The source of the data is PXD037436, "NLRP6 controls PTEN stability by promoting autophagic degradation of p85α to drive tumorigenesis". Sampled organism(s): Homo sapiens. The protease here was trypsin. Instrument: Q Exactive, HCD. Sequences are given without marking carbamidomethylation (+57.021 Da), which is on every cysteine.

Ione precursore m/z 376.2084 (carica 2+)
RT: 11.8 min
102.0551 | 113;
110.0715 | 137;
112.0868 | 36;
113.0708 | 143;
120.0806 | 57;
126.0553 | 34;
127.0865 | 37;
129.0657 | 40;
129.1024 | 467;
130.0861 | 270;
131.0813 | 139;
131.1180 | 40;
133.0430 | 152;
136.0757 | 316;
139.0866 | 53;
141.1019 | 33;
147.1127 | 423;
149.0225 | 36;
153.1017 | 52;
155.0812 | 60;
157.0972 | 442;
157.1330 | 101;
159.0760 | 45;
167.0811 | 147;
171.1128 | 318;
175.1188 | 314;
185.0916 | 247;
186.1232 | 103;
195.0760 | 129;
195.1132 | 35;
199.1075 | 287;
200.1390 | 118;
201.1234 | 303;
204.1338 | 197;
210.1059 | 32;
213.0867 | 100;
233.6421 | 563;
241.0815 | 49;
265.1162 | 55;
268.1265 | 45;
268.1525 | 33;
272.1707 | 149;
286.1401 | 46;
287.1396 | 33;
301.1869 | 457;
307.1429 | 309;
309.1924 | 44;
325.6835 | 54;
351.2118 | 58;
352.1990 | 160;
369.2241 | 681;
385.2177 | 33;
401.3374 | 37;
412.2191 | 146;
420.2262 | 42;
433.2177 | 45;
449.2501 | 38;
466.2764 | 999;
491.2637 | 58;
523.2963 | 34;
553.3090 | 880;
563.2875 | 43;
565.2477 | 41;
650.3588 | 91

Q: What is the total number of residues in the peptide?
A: It contains 7 residues.

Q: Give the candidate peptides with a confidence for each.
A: TPSPPPR
How sure: near certain
Not ruled out: -

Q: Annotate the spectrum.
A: 112.09 (R-NH3 immonium), 157.10 (internal-PS-CO), 167.08 (internal-PS-H2O), 171.11 (a2), 175.12 (y1), 185.09 (internal-PS), 195.11 (internal-PP), 199.11 (b2), 233.64 (y4 2+), 268.13 (b3-H2O), 268.15 (y5-H2O 2+), 272.17 (y2), 286.14 (b3), 325.68 (y6 2+), 351.21 (y3-H2O), 352.20 (y3-NH3), 369.22 (y3), 449.25 (y4-NH3), 466.28 (y4), 553.31 (y5), 650.36 (y6)

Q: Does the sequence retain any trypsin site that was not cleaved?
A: There are none.